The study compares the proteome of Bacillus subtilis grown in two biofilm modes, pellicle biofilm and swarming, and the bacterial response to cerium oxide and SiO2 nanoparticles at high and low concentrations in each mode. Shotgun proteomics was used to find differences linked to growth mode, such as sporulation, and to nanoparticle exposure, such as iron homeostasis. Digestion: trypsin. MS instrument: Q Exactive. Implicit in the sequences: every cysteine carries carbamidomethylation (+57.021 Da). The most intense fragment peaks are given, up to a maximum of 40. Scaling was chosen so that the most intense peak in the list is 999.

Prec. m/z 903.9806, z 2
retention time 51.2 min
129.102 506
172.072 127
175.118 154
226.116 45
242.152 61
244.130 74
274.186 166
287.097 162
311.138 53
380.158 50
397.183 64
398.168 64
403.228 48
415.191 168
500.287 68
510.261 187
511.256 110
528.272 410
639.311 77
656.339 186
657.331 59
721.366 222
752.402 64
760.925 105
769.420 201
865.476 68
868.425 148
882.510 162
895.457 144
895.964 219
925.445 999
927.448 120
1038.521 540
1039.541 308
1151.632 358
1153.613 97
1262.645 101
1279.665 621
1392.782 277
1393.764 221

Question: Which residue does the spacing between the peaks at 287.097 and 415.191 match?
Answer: Gap 128.094: lysine (K), residue mass 128.095.

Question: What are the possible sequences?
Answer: NGDKIQLIGFGNFEVR
Confidence in the match: near certain

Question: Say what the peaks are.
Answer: 925.445: y8, 1279.665: y11, 1038.521: y9, 528.272: b5, 1151.632: y10, 1392.782: y12, 721.366: y6, 895.964: parent-NH3 2+ isotope, 769.420: b7, 510.261: b5-H2O, 656.339: b6, 415.191: b4, 274.186: y2, 882.510: b8, 287.097: b3, 175.118: y1, 868.425: y7, 895.457: parent-NH3 2+, 172.072: b2, 511.256: b5-NH3, 760.925: y13 2+, 1262.645: y11-NH3, 639.311: b6-NH3, 244.130: internal-DK, 865.476: b8-NH3, 752.402: b7-NH3, 397.183: b4-H2O, 398.168: b4-NH3, 403.228: y3

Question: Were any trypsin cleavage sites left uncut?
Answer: Missed sites: 1, after K4.